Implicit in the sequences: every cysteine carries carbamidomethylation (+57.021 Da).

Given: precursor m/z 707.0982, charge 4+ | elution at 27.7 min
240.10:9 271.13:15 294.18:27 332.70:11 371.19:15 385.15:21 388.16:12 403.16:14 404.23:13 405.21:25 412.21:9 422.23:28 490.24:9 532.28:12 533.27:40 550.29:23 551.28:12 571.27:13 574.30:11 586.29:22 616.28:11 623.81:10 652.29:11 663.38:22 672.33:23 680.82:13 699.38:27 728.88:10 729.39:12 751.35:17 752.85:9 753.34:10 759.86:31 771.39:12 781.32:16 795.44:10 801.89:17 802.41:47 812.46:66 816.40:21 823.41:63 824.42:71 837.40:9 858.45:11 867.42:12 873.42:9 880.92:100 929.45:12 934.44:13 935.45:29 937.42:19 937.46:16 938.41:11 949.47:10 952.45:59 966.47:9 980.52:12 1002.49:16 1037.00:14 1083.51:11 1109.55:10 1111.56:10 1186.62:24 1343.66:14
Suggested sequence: ASVCPHEGVPRPSGSLELECLQQFK
Assignment confidence: 99%
Also possible: n/a
Modifications: only the fixed ones; Elemental formula: C121H193N35O39S2; Calculated monoisotopic mass: 2824.3636 Da; Share of listed intensity explained: 48%; Order not shown by the fragments: A1-H6, G8-V9, P10-S15, F24-K25
Explained peaks: b17(2+) 880.92 | y6 823.41 | y7 952.45 | y8(2+) 533.27 | b15(2+) 759.86 | y3 422.23 | y2 294.18 | y3-NH3 405.21 | y4 550.29 | y5 663.38 | b16(2+) 816.40 | int. LEC-H2O 385.15 | b9 937.42 | b15-NH3(2+) 751.35 | b18(2+) 937.46 | b7 781.32 | int. LEC 403.16 | int. PSGSLE 571.27 | y7-H2O 934.44 | y3-H2O 404.23 | y4-H2O 532.28 | b6 652.29 | a7 753.34 | y6(2+) 412.21
Likely interfering peptide: AGVTCIILPAENR (2+, m/z 707.38): y5 586.29 | y6 699.38 | y7 812.46 | y10 1186.62

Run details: Source species: Mus musculus. The study asks how macrophage metabolism and proteome are reprogrammed in two mouse models of beta-globin disorders: Berkeley sickle cell mice (Berk-ss) and beta-thalassemia mice (Hbbth3/+). Both are compared with background C57BL6/J mice. Spleen macrophages, liver macrophages and peripheral blood mononuclear cells were profiled by metabolomics and proteomics. Sample conditions: material: spleen macrophages; health: beta-thalassemia; genotype: Hbbth3/+ (heterozygous beta1/beta2 globin deletion). Digest: trypsin. The peptides were measured on timsTOF Pro 2.